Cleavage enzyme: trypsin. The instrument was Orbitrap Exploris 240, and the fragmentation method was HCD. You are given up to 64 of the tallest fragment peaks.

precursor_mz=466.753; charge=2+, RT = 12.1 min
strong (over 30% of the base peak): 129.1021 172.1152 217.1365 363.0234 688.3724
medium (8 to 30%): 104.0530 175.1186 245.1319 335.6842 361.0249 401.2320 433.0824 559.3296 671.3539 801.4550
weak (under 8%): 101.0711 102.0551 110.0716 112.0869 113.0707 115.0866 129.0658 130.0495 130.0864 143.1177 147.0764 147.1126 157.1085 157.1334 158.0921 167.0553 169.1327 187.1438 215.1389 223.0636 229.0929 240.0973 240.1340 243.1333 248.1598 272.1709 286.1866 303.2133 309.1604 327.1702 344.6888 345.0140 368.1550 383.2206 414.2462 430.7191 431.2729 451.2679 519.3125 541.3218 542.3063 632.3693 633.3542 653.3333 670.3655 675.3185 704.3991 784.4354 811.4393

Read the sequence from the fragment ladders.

Since the precursor at m/z 466.753 has charge 2+, its neutral mass is 931.491 Da.

y series, reading in from the C-terminus, initial value water plus a proton (19.018):
y1 175.1186: +156.1008 = R
y2 303.2133: +128.0947 = K
y3 431.2729: +128.0596 = Q
y4 559.3296: +128.0567 = Q
y5 688.3724: +129.0428 = E
y6 801.4550: +113.0826 = L/I
Gap from the last y ion to MH+: 131.04 = M

The spectrum is assigned to MIEQQKR, calculated mass 931.491 Da. Caveat: nothing in these steps tells L from I.

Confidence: confident
Peak assignments:
mz,ion
175.1186,y1
303.2133,y2
431.2729,y3
559.3296,y4
688.3724,y5
344.6888,y5^2
801.4550,y6
401.2320,y6^2
245.1319,b2
157.1085,y1-H2O
158.0921,y1-NH3
286.1866,y2-NH3
414.2462,y3-NH3
541.3218,y4-H2O
542.3063,y4-NH3
670.3655,y5-H2O
335.6842,y5-H2O^2
784.4354,y6-NH3
217.1365,a2
215.1389,internal IE-CO
243.1333,internal IE
101.0711,imm Q
102.0551,imm E
104.0530,imm M
112.0869,imm R-NH3